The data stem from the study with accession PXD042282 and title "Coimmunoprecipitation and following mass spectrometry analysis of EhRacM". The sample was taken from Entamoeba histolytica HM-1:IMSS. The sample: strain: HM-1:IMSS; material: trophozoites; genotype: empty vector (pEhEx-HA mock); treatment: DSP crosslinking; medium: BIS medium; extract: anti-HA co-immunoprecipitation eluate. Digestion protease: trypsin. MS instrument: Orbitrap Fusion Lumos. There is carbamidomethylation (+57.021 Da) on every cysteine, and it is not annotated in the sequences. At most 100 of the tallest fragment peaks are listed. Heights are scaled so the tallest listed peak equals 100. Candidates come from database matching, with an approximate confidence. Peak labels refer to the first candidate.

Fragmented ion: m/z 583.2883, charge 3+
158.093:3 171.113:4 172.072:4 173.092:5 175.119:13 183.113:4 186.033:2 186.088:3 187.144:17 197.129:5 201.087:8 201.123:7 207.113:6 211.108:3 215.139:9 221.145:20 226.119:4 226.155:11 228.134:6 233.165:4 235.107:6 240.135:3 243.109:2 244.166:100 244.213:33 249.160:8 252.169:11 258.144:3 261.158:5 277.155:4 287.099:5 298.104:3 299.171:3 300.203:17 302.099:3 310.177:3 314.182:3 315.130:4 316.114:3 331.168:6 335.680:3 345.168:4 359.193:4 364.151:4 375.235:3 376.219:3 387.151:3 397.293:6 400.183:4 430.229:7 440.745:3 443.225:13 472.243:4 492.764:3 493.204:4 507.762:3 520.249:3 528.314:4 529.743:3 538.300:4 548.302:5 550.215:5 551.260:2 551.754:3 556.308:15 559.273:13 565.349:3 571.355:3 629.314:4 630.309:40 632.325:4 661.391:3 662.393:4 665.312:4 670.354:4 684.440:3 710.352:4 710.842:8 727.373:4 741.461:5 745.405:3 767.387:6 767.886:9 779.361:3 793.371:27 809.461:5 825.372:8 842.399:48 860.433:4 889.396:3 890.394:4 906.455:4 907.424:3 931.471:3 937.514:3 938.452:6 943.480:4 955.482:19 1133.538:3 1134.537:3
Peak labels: y2 +PK 244.17 | y3 +D 359.19 | y4 +A 430.23 | y5 +E 559.27 | y6 +A 630.31 | y7 +Y 793.37 | y8 +L 906.46 | b3 +KNA 314.18 | b4 +E 443.23 | b5 +I 556.31 | b6 +N 670.35 | b6++ 335.68 | b7 +G 727.37 | b8 +D 842.40 | b9 +L 955.48 | y2-H2O 226.16 | b2-NH3 226.12 | b5-H2O 538.30 | b7-NH3 710.35 | b8-NH3 825.37 | b9-NH3 938.45 | b10-NH3++ 551.26 | a5 528.31 | int. NA-CO 158.09 | int. NG 172.07 | int. AE-CO 173.09 | int. NA 186.09 | int. AE 201.09 | int. YA-CO 207.11 | int. IN 228.13 | int. YA 235.11 | int. LY-CO 249.16 | int. LY 277.16 | int. NGD 287.10 | int. EAD-H2O 298.10 | int. NAE 315.13 | int. EAD 316.11 | int. YAE 364.15 | int. AEAD 387.15 | int. INGD 400.18
Sequence: KNAEINGDLYAEADPK
Confidence: very strong
Theoretical neutral mass: 1746.8424 Da
Precursor mass error: +0.4 ppm
Intensity explained: 57%
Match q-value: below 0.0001
Measured neutral mass: 1746.843 Da
Residues the ladder does not order: K1-A3, P15-K16